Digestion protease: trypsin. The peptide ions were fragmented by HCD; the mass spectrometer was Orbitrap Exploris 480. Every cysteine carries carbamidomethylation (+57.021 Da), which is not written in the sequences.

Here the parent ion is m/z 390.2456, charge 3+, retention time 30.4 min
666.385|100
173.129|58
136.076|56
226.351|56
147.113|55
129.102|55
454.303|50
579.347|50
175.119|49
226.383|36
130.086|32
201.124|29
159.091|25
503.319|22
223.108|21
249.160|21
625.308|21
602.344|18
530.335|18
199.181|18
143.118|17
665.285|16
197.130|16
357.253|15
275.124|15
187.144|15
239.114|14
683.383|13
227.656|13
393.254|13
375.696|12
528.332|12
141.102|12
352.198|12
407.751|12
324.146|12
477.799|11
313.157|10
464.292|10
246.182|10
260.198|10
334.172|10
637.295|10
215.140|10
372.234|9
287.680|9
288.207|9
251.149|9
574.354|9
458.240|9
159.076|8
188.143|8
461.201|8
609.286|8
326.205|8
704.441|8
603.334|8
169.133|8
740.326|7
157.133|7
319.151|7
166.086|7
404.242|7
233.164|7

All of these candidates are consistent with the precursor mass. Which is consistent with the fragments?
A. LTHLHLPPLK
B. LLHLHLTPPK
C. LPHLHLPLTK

Candidate A: LTHLHLPPLK. Compare the matched b and y ions: 10 for A, 2 for B and 2 for C.

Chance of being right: 0.99
Peak annotations: 129.102 = y1-H2O; 130.086 = y1-NH3; 147.113 = y1; 187.144 = a2; 197.130 = b2-H2O; 215.140 = b2; 227.656 = y4++; 260.198 = y2; 352.198 = b3; 357.253 = y3; 454.303 = y4; 477.799 = y8++; 602.344 = b5; 704.441 = y6